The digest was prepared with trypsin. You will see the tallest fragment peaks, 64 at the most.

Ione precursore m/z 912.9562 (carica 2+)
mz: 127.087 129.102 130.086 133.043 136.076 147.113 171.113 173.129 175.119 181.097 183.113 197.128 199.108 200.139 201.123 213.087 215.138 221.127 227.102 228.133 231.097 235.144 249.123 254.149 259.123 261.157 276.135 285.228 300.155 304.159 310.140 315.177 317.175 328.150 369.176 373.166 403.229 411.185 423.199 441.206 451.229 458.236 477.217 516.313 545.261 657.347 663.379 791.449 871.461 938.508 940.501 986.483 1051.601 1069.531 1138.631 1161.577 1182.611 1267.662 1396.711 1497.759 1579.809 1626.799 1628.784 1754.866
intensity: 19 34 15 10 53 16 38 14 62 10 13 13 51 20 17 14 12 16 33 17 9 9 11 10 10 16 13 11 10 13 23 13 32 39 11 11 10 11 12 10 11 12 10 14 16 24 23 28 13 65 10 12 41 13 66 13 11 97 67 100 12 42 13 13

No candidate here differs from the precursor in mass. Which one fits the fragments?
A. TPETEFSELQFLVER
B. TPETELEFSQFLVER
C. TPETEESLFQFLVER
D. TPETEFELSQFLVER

The peptide is TPETEESLFQFLVER (C).

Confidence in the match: 99%
Annotation: 175.119 [y1], 304.159 [y2], 403.229 [y3], 516.313 [y4], 663.379 [y5], 791.449 [y6], 938.508 [y7], 1051.601 [y8], 1138.631 [y9], 1267.662 [y10], 1396.711 [y11], 1497.759 [y12], 1626.799 [y13], 199.108 [b2], 328.150 [b3], 181.097 [b2-H2O], 310.140 [b3-H2O], 411.185 [b4-H2O], 171.113 [a2], 300.155 [a3], 173.129 [int. SL-CO], 183.113 [int. SL-H2O], 201.123 [int. SL], 213.087 [int. ET-H2O], 227.102 [int. PE], 231.097 [int. ET], 261.157 [int. LF], 276.135 [int. FQ], 423.199 [int. FQF]